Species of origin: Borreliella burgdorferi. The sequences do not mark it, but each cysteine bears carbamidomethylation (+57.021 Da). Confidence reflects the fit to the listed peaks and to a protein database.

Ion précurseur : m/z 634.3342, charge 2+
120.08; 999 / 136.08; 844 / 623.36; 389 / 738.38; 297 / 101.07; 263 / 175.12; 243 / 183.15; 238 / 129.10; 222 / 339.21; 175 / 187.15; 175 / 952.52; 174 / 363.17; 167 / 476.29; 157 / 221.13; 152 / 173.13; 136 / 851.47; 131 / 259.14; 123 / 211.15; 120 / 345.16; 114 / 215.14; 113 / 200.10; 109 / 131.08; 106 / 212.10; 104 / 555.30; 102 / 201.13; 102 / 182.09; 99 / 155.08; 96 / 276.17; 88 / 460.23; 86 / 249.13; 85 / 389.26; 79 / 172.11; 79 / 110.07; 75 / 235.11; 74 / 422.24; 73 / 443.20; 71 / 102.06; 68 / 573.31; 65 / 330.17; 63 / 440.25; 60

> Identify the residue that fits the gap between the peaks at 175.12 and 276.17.
The observed gap, 101.05, agrees with the residue mass of threonine (T), 101.05.

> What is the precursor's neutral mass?
Applying (m/z − 1.00728) × 2 yields 1266.654 Da.

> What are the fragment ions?
mz,ion
175.12,y1
276.17,y2
389.26,y3
476.29,y4
623.36,y5
738.38,y6
259.14,y2-NH3
221.13,b2-H2O
211.15,a2
173.13,internal SL-CO
187.15,internal LT-CO
201.13,internal SL
215.14,internal LT
235.11,internal FS
120.08,imm F
136.08,imm Y

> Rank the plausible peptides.
[Acetyl]-PVKYDFSLTR
Assignment confidence: near certain

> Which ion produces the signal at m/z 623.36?
What appears at m/z 623.36 is y5, namely the last 5 residues (FSLTR), charge 1+.

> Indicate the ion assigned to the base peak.
m/z 120.08 = imm F; the immonium ion of phenylalanine.

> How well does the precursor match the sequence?
Theory gives m/z 634.3377; the error is then -5.5 ppm.